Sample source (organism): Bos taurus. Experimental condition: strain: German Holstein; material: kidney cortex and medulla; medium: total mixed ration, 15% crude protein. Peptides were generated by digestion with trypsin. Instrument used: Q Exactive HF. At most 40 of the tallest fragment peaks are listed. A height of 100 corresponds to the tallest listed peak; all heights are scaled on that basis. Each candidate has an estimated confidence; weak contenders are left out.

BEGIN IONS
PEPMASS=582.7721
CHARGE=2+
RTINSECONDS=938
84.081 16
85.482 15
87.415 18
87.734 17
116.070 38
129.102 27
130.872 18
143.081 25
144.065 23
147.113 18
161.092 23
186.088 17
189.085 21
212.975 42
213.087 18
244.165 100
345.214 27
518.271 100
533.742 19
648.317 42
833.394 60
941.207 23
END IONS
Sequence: (ac)-TSTGQDSTTPK 0.99
Mods: acetylation on the N-terminus; Chemical formula: C46H77N13O22; Monoisotopic mass: 1163.5306 Da; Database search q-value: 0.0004; Protein match: Protein deacetylase HDAC6 (HDAC6, A0A3Q1MFK1); Location: 92-102; Observed mass: 1163.530 Da
Fragment assignments: 84.081 [imm K-17], 116.070 [a1], 129.102 [y1-18], 144.065 [b1], 147.113 [y1], 161.092 [int ST-28], 186.088 [int GQ], 189.085 [int ST], 213.087 [b2-18], 244.165 [y2], 345.214 [y3], 648.317 [y6], 833.394 [y8]